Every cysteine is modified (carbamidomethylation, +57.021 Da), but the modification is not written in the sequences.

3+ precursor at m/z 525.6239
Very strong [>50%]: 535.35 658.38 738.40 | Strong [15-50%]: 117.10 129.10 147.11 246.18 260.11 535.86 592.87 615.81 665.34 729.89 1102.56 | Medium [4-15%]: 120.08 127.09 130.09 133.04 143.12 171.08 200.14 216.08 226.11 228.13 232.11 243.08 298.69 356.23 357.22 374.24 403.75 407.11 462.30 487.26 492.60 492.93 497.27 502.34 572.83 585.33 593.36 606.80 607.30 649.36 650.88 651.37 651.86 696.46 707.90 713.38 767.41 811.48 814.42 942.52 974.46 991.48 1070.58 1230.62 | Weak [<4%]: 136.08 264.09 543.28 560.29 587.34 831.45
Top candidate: VCMDLRANLKQVK (confident, 99%)
Modifications: only the fixed ones; Elemental formula: C66H119N21O19S2; Theoretical neutral mass: 1573.8433 Da; Explained intensity: 53%
What each peak is: 129.10 y1-H2O, 130.09 y1-NH3, 133.04 imm. C(cam), 147.11 y1, 200.14 int(NL-CO), 228.13 int(NL), 232.11 a2, 246.18 y2, 260.11 b2, 356.23 y3-H2O, 374.24 y3, 407.11 int(CMD), 492.60 y12^3, 492.93 y12^3+i, 502.34 y4, 535.35 y9^2, 658.38 y11^2, 665.34 b11^2, 729.89 y12-NH3^2, 738.40 y12^2

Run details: The study's record names Anolis carolinensis and Pogona vitticeps. The study tests whether genes linked to claws (hair keratin homologs and epidermal differentiation complex genes EDYM1 and EDCCs) are expressed as proteins in lizard claws. Claws or claw-bearing toes and skin of the green anole and bearded dragon were compared by shotgun proteomics. Experimental condition: material: back skin. Proteins were cut into peptides with trypsin. Instrument used: Orbitrap Exploris 480. Fragmentation used: HCD.